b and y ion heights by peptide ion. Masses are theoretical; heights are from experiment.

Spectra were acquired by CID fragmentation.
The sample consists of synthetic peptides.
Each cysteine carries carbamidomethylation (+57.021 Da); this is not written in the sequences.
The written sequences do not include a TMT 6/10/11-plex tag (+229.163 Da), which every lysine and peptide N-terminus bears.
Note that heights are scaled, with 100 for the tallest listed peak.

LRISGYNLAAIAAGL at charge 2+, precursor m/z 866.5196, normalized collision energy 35
343.254 1 b1
573.845 6 b8++
609.364 24 b9++
644.882 76 b10++
695.396 2 y14++
699.440 4 y8
701.424 70 b11++
736.943 100 b12++
756.493 1 b5
772.462 58 b13++
800.972 41 b14++
813.483 1 y9
919.556 2 b6
1033.568 3 y11
1146.683 3 b8
1217.720 6 b9
1288.757 9 b10
1389.785 1 y14
1401.842 7 b11
1472.879 2 b12

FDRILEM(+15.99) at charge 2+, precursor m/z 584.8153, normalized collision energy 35
437.771 9 b5++
492.266 27 b2
502.292 100 b6++
677.365 18 y5

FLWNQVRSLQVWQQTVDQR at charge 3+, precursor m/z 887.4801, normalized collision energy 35
303.178 19 y2
377.239 3 b1
490.323 4 b2
587.340 2 b7++
618.321 1 y5
676.402 2 b3
687.398 2 b9++
746.379 1 y6
751.427 9 b10++
790.445 2 b4
800.962 4 b11++
822.434 2 y13++
871.968 1 y14++
874.438 1 y7
894.001 4 b12++
918.503 3 b5
958.031 7 b13++
993.019 1 y16++
1017.572 2 b6
1022.060 8 b14++
1060.517 4 y8
1072.584 4 b15++
1086.059 5 y17++
1122.118 3 b16++
1142.601 6 y18++
1159.585 2 y9
1179.631 100 b17++
1243.661 4 b18++
1501.848 1 b10
1600.916 3 b11
1786.995 1 b12

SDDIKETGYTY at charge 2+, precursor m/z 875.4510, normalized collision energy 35
317.202 4 b1
432.229 29 b2
509.303 13 b5++
547.256 77 b3
573.824 13 b6++
602.327 4 y8++
604.261 1 y5
624.348 24 b7++
652.859 39 b8++
660.340 6 b4
734.390 100 b9++
1017.598 4 b5
1090.562 8 y7
1146.641 4 b6
1203.646 27 y8
1304.710 1 b8
1318.673 9 y9
1433.700 1 y10

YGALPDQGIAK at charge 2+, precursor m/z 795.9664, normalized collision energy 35
376.276 16 y1
393.234 12 b1
447.313 17 y2
450.255 9 b2
479.282 1 y7++
521.292 53 b3
535.824 2 y8++
560.397 3 y3
617.418 13 y4
634.376 97 b4
731.429 2 b5
745.477 59 y5
846.456 65 b6
860.504 5 y6
957.557 100 y7
974.514 6 b7
1031.536 4 b8
1070.641 15 y8
1141.678 5 y9
1144.620 8 b9
1198.699 18 y10
1215.657 11 b10

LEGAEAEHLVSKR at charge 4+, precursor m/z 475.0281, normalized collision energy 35
175.119 4 y1
266.692 2 y2++
310.208 5 y3++
323.545 60 y6+++
343.254 7 b1
359.742 39 y4++
366.559 8 y7+++
390.238 64 y8+++
416.284 54 y5++
433.252 9 y9+++
456.931 11 y10+++
484.814 90 y6++
518.953 5 y12+++
529.318 39 b3
532.377 48 y2
533.772 17 b8++
549.335 84 y7++
574.998 3 b12+++
584.854 100 y8++
590.314 19 b9++
600.355 85 b4
619.409 22 y3
649.375 40 y9++
684.893 3 y10++
713.404 3 y11++
718.477 2 y4
729.398 42 b5
777.925 2 y12++
800.435 17 b6
929.478 12 b7

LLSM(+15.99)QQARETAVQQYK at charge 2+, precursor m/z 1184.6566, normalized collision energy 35
539.339 50 y2
795.456 100 y4
1066.609 50 y7
1573.857 100 b12

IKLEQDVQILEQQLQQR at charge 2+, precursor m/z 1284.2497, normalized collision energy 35
431.236 2 y3
544.320 3 y4
672.379 9 y5
700.512 17 b2
706.929 4 b8++
763.471 4 b9++
800.437 23 y6
813.596 12 b3
884.535 3 b11++
929.480 14 y7
942.639 23 b4
948.564 4 b12++
1012.593 5 b13++
1042.564 26 y8
1069.135 5 b14++
1070.697 12 b5
1113.126 27 y16++
1133.165 4 b15++
1155.648 13 y9
1185.724 100 b6
1197.194 9 b16++
1284.793 6 b7
1382.775 95 y11
1412.851 22 b8
1497.802 18 y12
1525.935 23 b9
1625.861 20 y13
1639.019 18 b10
1754.903 16 y14
1768.062 28 b11
1867.987 17 y15
1896.121 7 b12